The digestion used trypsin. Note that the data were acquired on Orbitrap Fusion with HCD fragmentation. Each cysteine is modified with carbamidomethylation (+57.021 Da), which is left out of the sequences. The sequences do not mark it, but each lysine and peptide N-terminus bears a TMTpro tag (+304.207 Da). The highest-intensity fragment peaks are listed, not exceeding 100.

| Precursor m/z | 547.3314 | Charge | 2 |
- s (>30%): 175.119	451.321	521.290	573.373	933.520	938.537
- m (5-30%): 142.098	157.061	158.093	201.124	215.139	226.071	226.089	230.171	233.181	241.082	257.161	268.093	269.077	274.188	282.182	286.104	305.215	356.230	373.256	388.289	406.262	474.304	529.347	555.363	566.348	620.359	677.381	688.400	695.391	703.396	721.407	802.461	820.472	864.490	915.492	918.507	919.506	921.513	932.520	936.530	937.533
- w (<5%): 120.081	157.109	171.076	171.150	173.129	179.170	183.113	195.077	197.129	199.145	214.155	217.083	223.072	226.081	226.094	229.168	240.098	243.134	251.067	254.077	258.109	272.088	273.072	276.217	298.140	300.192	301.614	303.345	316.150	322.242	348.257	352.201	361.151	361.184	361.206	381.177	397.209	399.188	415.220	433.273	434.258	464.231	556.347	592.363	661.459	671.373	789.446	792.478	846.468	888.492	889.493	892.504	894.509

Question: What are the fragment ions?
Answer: y1+ 175.119, y2+ 274.188, y3+ 373.256, y4+ 474.304, y5+ 573.373, y6+ 688.400, b1+ 406.262, b2+ 521.290, b3+ 620.359, b4+ 721.407, b5+ 820.472, y1-H2O+ 157.109, y1-NH3+ 158.093, y2-NH3+ 257.161, y3-NH3+ 356.230, y5-H2O+ 555.363, y5-NH3+ 556.347, y6-NH3+ 671.373, b4-H2O+ 703.396, b5-H2O+ 802.461, a3+ 592.363, a5+ 792.478, internal VV-CO 171.150, internal VT-CO 173.129, internal VT-H2O 183.113, internal VV 199.145, internal VT 201.124, internal VTV-H2O 282.182, internal DVT-H2O 298.140, internal VTV 300.192, internal DVT 316.150, internal DVTV 415.220, tag ion 305.215

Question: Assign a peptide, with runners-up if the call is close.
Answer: TDVTVVR
Match confidence: 99%

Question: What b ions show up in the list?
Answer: b1, b2, b3, b4 and b5.

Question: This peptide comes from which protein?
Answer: mitogen-activated protein kinase kinase kinase (Map3k5, A0A8I6AEL0), residues 559 to 565; the same sequence is also encoded elsewhere (other genes: 1).

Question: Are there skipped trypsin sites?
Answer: No.